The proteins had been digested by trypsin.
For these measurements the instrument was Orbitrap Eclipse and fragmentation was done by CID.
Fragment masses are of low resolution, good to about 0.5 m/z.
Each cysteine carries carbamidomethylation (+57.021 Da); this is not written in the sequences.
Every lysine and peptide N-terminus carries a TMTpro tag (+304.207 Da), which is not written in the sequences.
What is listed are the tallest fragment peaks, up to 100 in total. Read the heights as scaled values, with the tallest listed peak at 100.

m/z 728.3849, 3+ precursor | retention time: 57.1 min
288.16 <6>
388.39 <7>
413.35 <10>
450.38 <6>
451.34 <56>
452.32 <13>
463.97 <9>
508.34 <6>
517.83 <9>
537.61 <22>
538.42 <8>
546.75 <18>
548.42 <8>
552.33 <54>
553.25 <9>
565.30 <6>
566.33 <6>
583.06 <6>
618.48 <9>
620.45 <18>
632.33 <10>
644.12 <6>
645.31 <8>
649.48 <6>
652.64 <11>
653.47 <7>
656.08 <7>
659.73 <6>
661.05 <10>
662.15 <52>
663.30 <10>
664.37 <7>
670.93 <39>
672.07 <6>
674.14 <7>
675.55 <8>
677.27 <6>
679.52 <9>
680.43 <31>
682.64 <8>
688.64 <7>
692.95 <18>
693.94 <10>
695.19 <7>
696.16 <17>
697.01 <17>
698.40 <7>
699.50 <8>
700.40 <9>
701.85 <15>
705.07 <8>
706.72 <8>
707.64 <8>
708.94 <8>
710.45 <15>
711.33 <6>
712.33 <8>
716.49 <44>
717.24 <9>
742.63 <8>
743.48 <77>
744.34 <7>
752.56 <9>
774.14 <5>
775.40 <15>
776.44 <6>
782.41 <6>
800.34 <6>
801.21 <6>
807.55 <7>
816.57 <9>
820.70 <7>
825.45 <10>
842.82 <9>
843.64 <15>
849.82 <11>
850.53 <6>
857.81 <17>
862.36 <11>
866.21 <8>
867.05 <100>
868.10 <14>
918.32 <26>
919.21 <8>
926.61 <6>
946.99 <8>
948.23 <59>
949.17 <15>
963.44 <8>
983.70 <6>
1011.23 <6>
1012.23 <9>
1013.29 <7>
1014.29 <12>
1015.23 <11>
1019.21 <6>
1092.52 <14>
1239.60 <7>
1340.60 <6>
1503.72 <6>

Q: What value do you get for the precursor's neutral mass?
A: From (m/z − 1.00728) × 3 we get 2182.133 Da.

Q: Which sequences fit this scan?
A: QNDISTEFTYQTK
Probability: 0.99

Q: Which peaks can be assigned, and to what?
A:
mz,ion
451.34,y1 +K
552.33,y2 +T
680.43,y3 +Q
705.07,y9++
775.40,b4
862.36,b5 +S
963.44,b6 +T
1092.52,b7 +E
1239.60,b8 +F
620.45,b8++
1340.60,b9 +T
670.93,b9++
1503.72,b10 +Y
816.57,b11++ +Q
867.05,b12++ +T
825.45,y4-H2O
645.31,b3-NH3
743.48,b10-H2O++
546.75,b7++ or y6++
662.15,b9-H2O++ or b3
752.56,b10++ or y10-H2O++
452.32,y1 M+1
553.25,y2 M+1
776.44,b4 M+1

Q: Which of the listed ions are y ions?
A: y1, y2, y3 and y9.

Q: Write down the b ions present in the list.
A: b4, b5, b6, b7, b8, b9, b10, b11 and b12.